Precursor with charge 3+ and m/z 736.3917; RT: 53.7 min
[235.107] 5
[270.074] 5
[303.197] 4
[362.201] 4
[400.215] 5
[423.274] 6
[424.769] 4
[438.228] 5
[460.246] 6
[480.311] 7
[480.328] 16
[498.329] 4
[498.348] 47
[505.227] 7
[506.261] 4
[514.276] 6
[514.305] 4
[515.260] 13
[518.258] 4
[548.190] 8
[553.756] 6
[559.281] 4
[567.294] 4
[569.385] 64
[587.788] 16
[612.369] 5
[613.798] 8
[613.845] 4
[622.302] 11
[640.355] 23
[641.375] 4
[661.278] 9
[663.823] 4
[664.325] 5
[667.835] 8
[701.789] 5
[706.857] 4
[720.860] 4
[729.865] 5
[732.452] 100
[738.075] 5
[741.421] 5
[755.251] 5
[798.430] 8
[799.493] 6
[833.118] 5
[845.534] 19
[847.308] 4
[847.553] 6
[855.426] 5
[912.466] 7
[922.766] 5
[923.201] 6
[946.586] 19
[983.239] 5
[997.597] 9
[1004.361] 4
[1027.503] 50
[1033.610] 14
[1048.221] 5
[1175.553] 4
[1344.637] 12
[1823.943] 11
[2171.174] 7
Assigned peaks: y4 = 498.348 | y5 = 569.385 | y6 = 732.452 | y7 = 845.534 | y7^2 = 423.274 | y8 = 946.586 | y9 = 1033.610 | b4 = 480.328 | b5 = 640.355 | b7 = 798.430 | b8 = 912.466 | b9 = 1027.503 | y15-18^2 = 855.426 | y16-17 = 1823.943 | b12-18 = 1344.637
Plausible peptides:
1. [Carbamidomethyl]-VPIIC[Carbamidomethyl]TGNDFSTLYAPLIR [leaning, 65%]
Neutral mass: 2206.153 Da

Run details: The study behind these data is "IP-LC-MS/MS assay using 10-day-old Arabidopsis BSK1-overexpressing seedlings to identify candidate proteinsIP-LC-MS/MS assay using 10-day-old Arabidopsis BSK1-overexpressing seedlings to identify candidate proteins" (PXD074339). The sample analysed here came from Arabidopsis thaliana. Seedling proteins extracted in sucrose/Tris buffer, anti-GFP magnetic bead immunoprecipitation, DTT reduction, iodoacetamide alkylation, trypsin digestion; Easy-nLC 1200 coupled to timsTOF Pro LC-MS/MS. Sample conditions: material: seedlings; time: 10 days; extract: anti-GFP immunoprecipitation. Proteolysis was carried out with trypsin. Recorded with CID fragmentation (instrument: timsTOF Pro).